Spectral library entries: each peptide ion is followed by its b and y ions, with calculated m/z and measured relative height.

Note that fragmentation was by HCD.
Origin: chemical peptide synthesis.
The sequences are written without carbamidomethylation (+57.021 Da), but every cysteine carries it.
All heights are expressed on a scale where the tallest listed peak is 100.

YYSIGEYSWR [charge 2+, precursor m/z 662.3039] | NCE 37
    175.1190:24 (y1)
    327.1339:35 (b2)
    361.1983:8 (y2)
    414.1660:15 (b3)
    448.2303:11 (y3)
    611.2936:35 (y4)
    740.3362:10 (y5)
    797.3577:89 (y6)
    910.4418:26 (y7)
    997.4738:100 (y8)
    1160.5371:11 (y9)

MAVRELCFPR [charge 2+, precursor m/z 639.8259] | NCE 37
    175.1190:60 (y1)
    203.0849:100 (b2)
    272.1717:53 (y2)
    302.1533:13 (b3)
    419.2401:20 (y3)
    458.2544:33 (b4)
    489.2529:13 (y7++)
    538.7871:13 (y8++)
    574.3057:13 (y9++)
    579.2708:47 (y4)
    587.2970:20 (b5)
    692.3549:60 (y5)
    700.3810:33 (b6)
    821.3975:93 (y6)
    860.4117:67 (b7)
    1007.4801:60 (b8)
    1104.5328:7 (b9)

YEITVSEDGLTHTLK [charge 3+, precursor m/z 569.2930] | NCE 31
    147.1128:13 (y1)
    260.1969:7 (y2)
    293.1132:100 (b2)
    300.1792:2 (y5++)
    361.2445:12 (y3)
    385.2320:6 (y7++)
    406.1973:6 (b3)
    442.7455:6 (y8++)
    507.2449:8 (b4)
    550.7828:35 (y10++)
    599.3511:23 (y5)
    600.3170:30 (y11++)
    606.3134:2 (b5)
    650.8408:26 (y12++)
    707.3828:17 (y13++)
    712.4352:4 (y6)
    769.4567:26 (y7)
    771.9041:2 (y14++)
    884.4836:33 (y8)
    1013.5262:17 (y9)
    1100.5582:49 (y10)
    1199.6266:12 (y11)
    1300.6743:5 (y12)

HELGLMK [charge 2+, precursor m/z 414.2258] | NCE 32
    147.1128:100 (y1)
    267.1088:87 (b2)
    278.1533:50 (y2)
    380.1928:16 (b3)
    391.2374:3 (y3)
    437.2143:84 (b4)
    448.2588:21 (y4)
    550.2984:85 (b5)
    561.3429:26 (y5)
    681.3389:8 (b6)
    690.3855:24 (y6)

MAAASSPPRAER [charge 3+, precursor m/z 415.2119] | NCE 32
    175.1190:19 (y1)
    203.0849:21 (b2)
    274.1220:6 (b3)
    363.2063:13 (y6++)
    375.1987:3 (y3)
    406.7223:7 (y7++)
    450.2383:24 (y8++)
    485.7569:38 (y9++)
    521.2755:100 (y10++)
    556.7940:76 (y11++)
    725.4053:5 (y6)
    812.4373:2 (y7)
    899.4694:3 (y8)

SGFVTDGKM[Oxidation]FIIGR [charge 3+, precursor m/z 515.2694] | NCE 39
    145.0608:39 (b2)
    175.1190:62 (y1)
    232.1404:61 (y2)
    292.1292:74 (b3)
    345.2245:99 (y3)
    376.7098:1 (y6++)
    391.1976:5 (b4)
    440.7573:13 (y7++)
    458.3085:56 (y4)
    469.2680:37 (y8++)
    492.2453:2 (b5)
    526.7815:20 (y9++)
    577.3054:35 (y10++)
    605.3770:100 (y5)
    626.8395:10 (y11++)
    752.4124:41 (y6)
    880.5073:4 (y7)
    937.5288:7 (y8)
    939.4241:1 (b9)
    1052.5558:6 (y9)
    1153.6034:5 (y10)

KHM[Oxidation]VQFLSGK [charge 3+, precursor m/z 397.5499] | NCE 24
    147.1128:13 (y1)
    202.6288:8 (y4++)
    204.1343:22 (y2)
    207.1019:3 (b3++)
    256.6361:15 (b4++)
    266.1612:25 (b2)
    276.1630:6 (y5++)
    291.1663:89 (y3)
    320.6654:16 (b5++)
    340.1923:5 (y6++)
    394.1996:21 (b6++)
    404.2504:68 (y4)
    413.1966:13 (b3)
    450.7416:8 (b7++)
    463.2442:3 (y8++)
    494.2577:4 (b8++)
    512.2650:11 (b4)
    522.7684:4 (b9++)
    531.7737:8 (y9++)
    551.3188:100 (y5)
    640.3235:12 (b5)
    679.3774:15 (y6)
    787.3920:14 (b6)

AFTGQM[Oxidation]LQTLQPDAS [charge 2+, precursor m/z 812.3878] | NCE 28
    177.0870:3 (y2)
    219.1128:3 (b2)
    292.1139:4 (y3)
    320.1605:3 (b3)
    389.1667:100 (y4)
    517.2253:8 (y5)
    630.3093:1 (y6)
    652.2759:5 (b6)
    765.3600:6 (b7)
    859.4156:2 (y8)
    893.4186:9 (b8)
    994.4662:7 (b9)
    1107.5503:9 (b10)
    1235.6089:13 (b11)

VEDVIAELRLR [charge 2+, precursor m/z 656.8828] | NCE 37
    175.1190:32 (y1)
    229.1183:32 (b2)
    288.2030:10 (y2)
    343.7190:2 (y5++)
    344.1452:100 (b3)
    379.2376:7 (y6++)
    435.7796:12 (y7++)
    443.2137:17 (b4)
    444.3041:3 (y3)
    485.3138:79 (y8++)
    542.8273:35 (y9++)
    556.2977:2 (b5)
    557.3882:16 (y4)
    607.3486:22 (y10++)
    627.3348:1 (b6)
    686.4308:9 (y5)
    756.3774:1 (b7)
    757.4679:35 (y6)
    870.5519:23 (y7)
    969.6204:5 (y8)
    1025.5626:11 (b9)
    1084.6473:10 (y9)
    1138.6466:4 (b10)
    1213.6899:4 (y10)

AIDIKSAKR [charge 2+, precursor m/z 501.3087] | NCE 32
    175.1190:68 (y1)
    185.1284:25 (b2)
    295.1927:15 (y5++)
    300.1554:75 (b3)
    351.7347:32 (y6++)
    374.2510:9 (y3)
    409.2481:55 (y7++)
    413.2395:4 (b4)
    461.2831:70 (y4)
    465.7902:19 (y8++)
    589.3780:89 (y5)
    628.3665:4 (b6)
    702.4621:34 (y6)
    817.4890:100 (y7)
    827.4985:4 (b8)

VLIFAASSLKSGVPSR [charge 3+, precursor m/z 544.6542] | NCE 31
    175.1190:11 (y1)
    213.1598:58 (b2)
    326.2438:6 (b3)
    359.2037:21 (y3)
    365.7140:3 (y7++)
    465.7720:7 (y9++)
    473.3122:2 (b4)
    509.2880:23 (y10++)
    515.2936:11 (y5)
    544.8066:50 (y11++)
    580.3251:58 (y12++)
    602.3256:28 (y6)
    653.8593:100 (y13++)
    710.4014:79 (y14++)
    730.4206:21 (y7)
    766.9434:11 (y15++)
    843.5047:6 (y8)
    930.5367:9 (y9)
    1017.5687:9 (y10)
    1088.6058:7 (y11)
    1159.6429:8 (y12)
    1306.7114:1 (y13)

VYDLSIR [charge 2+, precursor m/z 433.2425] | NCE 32
    175.1190:11 (y1)
    263.1390:5 (b2)
    288.2030:2 (y2)
    375.2350:10 (y3)
    378.1660:4 (b3)
    488.3191:46 (y4)
    603.3461:100 (y5)
    766.4094:54 (y6)

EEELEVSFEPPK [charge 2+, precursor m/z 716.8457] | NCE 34
    147.1128:3 (y1)
    244.1656:17 (y2)
    259.0925:13 (b2)
    341.2183:100 (y3)
    388.1351:9 (b3)
    470.2609:5 (y4)
    501.2191:2 (b4)
    617.3293:3 (y5)
    704.3614:17 (y6)
    803.4298:14 (y7)
    932.4724:12 (y8)
    1045.5564:6 (y9)
    1174.5990:3 (y10)

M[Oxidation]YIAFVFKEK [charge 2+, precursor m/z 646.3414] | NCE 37
    147.1128:21 (y1)
    311.1060:88 (b2)
    399.2314:2 (y6++)
    404.2504:58 (y3)
    424.1901:100 (b3)
    495.2272:7 (b4)
    551.3188:83 (y4)
    642.2956:3 (b5)
    650.3872:36 (y5)
    741.3640:2 (b6)
    797.4556:44 (y6)
    868.4927:93 (y7)
    981.5768:39 (y8)
    1144.6401:6 (y9)